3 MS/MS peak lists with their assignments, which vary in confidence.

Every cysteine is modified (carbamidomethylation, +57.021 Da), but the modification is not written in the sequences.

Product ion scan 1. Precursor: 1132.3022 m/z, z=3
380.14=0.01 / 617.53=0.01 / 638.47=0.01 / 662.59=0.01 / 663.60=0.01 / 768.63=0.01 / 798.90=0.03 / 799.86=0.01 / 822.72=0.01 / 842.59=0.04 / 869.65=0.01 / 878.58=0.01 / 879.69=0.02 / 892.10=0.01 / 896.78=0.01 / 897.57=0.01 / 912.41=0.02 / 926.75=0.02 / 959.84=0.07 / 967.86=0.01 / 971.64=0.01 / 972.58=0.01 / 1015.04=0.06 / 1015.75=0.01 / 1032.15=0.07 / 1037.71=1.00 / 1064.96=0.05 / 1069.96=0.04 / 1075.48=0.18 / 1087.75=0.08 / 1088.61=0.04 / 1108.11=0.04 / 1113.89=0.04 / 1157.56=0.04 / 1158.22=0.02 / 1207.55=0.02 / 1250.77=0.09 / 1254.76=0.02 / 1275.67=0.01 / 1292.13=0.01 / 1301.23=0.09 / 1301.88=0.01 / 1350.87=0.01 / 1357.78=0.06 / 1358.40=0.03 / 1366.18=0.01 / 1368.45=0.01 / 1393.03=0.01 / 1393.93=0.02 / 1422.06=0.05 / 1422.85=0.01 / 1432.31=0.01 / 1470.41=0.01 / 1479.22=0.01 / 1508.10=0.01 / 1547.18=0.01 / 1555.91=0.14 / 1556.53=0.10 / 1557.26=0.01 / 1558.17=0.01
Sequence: unassigned
Measured neutral mass: 3393.885 Da

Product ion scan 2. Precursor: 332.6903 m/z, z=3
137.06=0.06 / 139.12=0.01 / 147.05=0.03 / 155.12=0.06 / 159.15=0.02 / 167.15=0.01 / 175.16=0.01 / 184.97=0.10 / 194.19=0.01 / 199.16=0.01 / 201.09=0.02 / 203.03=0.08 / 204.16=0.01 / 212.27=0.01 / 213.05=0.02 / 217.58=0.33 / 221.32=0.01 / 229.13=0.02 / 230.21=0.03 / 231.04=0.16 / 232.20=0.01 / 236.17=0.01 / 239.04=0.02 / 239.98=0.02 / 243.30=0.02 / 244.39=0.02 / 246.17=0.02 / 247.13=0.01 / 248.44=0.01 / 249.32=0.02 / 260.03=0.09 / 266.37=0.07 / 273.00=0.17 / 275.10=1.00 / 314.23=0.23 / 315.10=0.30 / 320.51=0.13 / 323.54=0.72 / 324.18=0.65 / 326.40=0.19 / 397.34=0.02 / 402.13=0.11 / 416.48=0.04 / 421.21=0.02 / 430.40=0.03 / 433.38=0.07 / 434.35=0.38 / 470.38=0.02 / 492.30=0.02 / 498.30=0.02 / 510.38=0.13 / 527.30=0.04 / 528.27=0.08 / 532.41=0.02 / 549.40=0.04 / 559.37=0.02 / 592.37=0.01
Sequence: not identified
Measured neutral mass: 995.049 Da

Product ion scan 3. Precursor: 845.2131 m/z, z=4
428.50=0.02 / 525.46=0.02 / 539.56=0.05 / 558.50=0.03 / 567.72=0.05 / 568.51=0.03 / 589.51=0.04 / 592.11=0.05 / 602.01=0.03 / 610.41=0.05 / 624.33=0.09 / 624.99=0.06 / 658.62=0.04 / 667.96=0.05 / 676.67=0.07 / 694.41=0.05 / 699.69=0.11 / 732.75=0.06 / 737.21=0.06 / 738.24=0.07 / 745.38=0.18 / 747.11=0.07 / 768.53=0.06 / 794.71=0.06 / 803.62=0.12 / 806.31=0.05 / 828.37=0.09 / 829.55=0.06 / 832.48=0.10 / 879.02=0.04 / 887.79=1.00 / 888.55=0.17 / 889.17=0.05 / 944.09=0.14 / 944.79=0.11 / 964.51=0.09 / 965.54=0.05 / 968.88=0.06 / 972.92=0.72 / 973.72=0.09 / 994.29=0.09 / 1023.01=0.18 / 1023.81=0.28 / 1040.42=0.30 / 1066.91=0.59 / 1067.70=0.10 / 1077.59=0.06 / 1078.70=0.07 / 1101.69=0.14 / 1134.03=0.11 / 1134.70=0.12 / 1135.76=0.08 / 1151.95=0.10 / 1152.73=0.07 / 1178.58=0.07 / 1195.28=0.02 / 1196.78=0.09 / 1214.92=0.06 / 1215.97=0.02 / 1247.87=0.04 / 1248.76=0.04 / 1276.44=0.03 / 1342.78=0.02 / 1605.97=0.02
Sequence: unknown
Measured neutral mass: 3376.823 Da

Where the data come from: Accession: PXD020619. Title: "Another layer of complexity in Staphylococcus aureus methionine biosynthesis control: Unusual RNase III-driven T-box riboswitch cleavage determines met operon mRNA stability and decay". The sample was prepared from Staphylococcus aureus subsp. aureus str. Newman. Digest: trypsin. Fragment tolerance: 0.5 m/z.